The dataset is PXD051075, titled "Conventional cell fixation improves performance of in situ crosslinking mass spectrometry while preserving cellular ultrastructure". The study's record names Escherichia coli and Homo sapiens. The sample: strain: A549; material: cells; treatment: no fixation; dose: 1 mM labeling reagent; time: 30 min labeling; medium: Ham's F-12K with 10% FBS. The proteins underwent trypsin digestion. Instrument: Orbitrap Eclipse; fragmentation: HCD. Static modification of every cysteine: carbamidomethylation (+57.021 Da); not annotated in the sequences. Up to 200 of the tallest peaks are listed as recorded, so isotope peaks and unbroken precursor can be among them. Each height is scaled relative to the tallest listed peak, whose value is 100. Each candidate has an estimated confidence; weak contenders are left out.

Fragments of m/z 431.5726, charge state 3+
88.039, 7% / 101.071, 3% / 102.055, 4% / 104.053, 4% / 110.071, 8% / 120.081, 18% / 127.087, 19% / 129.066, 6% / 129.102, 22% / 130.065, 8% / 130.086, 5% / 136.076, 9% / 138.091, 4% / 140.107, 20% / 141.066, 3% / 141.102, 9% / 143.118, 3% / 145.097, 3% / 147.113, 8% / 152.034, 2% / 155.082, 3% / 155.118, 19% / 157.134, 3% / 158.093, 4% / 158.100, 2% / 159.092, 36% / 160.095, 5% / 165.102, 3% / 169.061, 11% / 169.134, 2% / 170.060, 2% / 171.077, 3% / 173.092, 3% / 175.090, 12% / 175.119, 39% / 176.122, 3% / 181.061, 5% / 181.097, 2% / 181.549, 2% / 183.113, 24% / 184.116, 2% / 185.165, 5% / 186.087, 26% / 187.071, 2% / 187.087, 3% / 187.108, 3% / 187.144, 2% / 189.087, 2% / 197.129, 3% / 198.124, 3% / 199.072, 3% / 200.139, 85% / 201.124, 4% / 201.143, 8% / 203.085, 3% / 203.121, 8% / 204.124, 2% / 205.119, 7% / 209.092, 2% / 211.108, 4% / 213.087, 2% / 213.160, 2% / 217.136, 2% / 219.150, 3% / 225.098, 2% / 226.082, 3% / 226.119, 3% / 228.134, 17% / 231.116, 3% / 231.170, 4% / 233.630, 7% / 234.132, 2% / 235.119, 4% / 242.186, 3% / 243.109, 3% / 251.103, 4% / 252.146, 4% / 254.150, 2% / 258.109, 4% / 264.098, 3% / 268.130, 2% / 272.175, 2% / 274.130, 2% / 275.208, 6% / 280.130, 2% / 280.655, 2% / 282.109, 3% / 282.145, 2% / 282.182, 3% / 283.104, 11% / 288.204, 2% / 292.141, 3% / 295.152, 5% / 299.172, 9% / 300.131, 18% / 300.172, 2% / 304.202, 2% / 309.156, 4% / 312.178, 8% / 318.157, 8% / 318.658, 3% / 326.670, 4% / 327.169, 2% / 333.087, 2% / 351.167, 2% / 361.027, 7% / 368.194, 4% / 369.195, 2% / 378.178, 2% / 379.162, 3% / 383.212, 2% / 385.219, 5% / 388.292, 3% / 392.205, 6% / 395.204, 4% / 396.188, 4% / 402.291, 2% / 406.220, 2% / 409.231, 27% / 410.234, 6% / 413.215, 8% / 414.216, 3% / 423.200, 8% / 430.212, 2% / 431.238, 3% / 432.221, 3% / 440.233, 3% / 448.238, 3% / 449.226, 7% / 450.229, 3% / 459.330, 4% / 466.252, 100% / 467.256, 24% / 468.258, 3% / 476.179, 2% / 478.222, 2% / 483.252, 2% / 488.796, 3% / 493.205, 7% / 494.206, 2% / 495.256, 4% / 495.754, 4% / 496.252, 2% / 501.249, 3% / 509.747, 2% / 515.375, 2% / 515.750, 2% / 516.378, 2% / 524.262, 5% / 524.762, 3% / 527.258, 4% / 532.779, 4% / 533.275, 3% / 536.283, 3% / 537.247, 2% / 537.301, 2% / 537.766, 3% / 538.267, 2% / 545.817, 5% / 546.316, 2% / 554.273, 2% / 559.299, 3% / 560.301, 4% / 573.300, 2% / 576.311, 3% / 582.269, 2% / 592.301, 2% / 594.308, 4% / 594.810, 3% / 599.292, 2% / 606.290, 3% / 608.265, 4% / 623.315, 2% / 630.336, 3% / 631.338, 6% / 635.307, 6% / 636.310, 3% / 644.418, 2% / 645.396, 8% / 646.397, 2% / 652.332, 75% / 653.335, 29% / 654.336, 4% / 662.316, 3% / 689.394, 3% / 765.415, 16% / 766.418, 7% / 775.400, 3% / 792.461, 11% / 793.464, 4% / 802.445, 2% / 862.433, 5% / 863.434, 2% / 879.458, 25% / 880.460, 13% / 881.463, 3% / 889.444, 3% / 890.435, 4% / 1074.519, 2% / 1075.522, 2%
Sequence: AMNK[+56.0262]FGEALKK
Assignment confidence: 0.40
Alternative assignments: something else (0.60)
Labelled peaks: 129.102 y(1)-H2O, 120.081 F immonium, 175.090 a(2), 792.461 y(7), 645.396 y(6), 147.113 y(1), 275.208 y(2), 130.086 y(1)-NH3, 545.817 y(9)^2, 102.055 E immonium, 793.464 y(7)+i, 459.330 y(4), 104.053 M immonium, 501.249 b(4), 488.796 y(8)^2, 203.085 b(2), 388.292 y(3), 646.397 y(6)+i, 546.316 y(9)^2+i, 537.301 y(9)-NH3^2